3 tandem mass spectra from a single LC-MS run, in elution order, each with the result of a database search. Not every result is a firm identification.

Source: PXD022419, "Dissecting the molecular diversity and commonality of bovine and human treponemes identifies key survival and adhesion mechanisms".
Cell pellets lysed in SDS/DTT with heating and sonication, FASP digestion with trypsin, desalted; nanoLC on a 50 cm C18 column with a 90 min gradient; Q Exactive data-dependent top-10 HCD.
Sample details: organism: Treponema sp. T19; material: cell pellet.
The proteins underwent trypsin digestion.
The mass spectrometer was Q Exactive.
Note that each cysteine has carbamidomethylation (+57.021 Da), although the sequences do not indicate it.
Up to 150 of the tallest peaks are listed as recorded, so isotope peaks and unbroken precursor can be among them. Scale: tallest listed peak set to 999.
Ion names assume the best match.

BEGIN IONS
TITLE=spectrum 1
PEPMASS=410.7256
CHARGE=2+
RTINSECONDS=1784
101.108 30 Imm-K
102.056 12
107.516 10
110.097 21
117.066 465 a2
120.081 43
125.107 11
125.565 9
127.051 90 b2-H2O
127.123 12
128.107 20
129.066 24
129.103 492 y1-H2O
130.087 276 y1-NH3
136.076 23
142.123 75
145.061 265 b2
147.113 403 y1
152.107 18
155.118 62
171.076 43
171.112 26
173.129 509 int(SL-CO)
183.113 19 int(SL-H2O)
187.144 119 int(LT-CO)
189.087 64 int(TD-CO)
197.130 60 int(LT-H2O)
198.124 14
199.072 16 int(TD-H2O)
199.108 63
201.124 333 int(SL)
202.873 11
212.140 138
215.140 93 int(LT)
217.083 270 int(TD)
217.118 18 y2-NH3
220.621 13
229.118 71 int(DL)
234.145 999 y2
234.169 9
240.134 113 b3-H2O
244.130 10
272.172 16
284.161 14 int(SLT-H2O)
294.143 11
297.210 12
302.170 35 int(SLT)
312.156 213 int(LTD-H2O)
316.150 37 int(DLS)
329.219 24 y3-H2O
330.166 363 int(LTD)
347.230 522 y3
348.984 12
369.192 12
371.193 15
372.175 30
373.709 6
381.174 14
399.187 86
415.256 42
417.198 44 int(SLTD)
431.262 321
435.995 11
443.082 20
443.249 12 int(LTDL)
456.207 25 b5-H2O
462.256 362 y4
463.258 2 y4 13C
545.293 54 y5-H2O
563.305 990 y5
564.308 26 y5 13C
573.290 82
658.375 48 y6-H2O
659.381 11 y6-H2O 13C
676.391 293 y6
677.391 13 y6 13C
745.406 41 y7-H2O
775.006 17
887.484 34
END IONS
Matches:
1. GSLTDLSK - 98%
Intensity explained: 85%
Backbone bonds with an ion: 6 of 7
Source protein: DUF3798 domain-containing protein (HMPREF9195_00036, A0AA87NW78)
Precursor neutral mass: 819.437 Da

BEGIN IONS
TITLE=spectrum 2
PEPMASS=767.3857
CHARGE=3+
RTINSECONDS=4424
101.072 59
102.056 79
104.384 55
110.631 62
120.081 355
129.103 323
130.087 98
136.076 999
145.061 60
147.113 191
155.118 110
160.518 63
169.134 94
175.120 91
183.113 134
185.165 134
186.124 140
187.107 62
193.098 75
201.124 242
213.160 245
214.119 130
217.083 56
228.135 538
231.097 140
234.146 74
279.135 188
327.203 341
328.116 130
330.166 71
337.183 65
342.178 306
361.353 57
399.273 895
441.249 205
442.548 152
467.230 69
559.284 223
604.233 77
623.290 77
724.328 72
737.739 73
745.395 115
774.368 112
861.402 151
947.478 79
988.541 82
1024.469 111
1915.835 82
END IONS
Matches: unidentified
Precursor neutral mass: 2299.135 Da

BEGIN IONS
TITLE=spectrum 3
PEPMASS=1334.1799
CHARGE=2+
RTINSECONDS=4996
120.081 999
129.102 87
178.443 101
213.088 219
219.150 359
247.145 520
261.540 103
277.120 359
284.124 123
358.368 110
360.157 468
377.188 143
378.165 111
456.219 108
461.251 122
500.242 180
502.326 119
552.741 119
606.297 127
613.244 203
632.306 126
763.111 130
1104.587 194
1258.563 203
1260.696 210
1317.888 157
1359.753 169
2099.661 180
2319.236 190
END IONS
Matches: none found
Precursor neutral mass: 2666.345 Da